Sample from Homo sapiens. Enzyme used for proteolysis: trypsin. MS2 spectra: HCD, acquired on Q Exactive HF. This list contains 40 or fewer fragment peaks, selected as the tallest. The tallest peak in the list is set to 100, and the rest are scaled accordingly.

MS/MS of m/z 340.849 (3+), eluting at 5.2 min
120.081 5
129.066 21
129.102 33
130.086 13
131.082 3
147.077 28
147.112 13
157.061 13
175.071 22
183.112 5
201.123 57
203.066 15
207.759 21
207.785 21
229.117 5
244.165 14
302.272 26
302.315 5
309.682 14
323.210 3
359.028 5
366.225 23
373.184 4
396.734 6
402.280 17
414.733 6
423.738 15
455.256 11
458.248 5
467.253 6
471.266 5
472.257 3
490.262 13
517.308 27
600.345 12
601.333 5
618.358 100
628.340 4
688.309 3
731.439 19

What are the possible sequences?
{"SSDLTDRVK": "99%"}

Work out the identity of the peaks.
147.112 -> y1; 402.280 -> y3; 517.308 -> y4; 618.358 -> y5; 309.682 -> y5++; 731.439 -> y6; 366.225 -> y6++; 423.738 -> y7++; 467.253 -> y8++; 175.071 -> b2; 129.102 -> y1-H2O; 130.086 -> y1-NH3; 600.345 -> y5-H2O; 601.333 -> y5-NH3; 414.733 -> y7-H2O++; 458.248 -> y8-H2O++; 157.061 -> b2-H2O; 147.077 -> a2; 201.123 -> int. DL-CO; 203.066 -> int. SD; 229.117 -> int. DL; 373.184 -> int. TDR

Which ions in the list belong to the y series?
y1, y3, y4, y5, y6, y7 and y8.